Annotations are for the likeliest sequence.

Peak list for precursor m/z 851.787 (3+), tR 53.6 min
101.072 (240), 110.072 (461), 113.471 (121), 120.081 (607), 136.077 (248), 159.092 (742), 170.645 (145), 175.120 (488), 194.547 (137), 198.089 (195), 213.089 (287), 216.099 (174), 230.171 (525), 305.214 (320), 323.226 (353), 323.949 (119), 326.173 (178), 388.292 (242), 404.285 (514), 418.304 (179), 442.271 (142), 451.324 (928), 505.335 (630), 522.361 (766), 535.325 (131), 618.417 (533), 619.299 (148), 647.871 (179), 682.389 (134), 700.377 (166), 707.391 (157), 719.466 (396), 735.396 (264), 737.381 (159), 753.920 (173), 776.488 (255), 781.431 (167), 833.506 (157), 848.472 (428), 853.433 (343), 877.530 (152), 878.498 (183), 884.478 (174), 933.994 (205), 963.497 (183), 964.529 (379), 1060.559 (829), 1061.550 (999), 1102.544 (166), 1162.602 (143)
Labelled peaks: 175.12 (y1 +R), 848.47 (y7), 963.50 (y8 +D), 1060.56 (y9 +P), 404.29 (b1 +[+304.2071]-V), 505.34 (b2 +T), 618.42 (b3 +I), 719.47 (b4 +T), 776.49 (b5 +G), 877.53 (b6 +T), 326.17 (int PDL), 442.27 (int LTNL), 101.07 (immonium Q), 159.09 (immonium W), 305.21 (tag ion)
First choice: [+304.2071]-VTITGTSQNWTPDLTNLMTR
ID confidence: 0.99
Modified residues: a TMTpro tag on the N-terminus | Molecular formula: C104[13C]7H182N28[15N]2O36S | Calculated mass: 2552.3229 Da | Backbone bonds with an ion: 10 of 19 | From protein: Olfactory marker protein (Omp, Q64288) | Location: 78-97 | Organism: Mus musculus | Precursor neutral mass: 2552.339 Da

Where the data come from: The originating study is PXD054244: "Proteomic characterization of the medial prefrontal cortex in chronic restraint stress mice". Origin (species): Mus musculus. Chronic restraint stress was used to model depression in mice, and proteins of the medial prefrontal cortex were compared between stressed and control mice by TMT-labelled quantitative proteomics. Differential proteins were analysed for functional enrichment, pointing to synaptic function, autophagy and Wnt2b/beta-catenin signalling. Sample details: material: medial prefrontal cortex. Proteins were cut into peptides with trypsin. Instrument for these spectra: Orbitrap Fusion Lumos.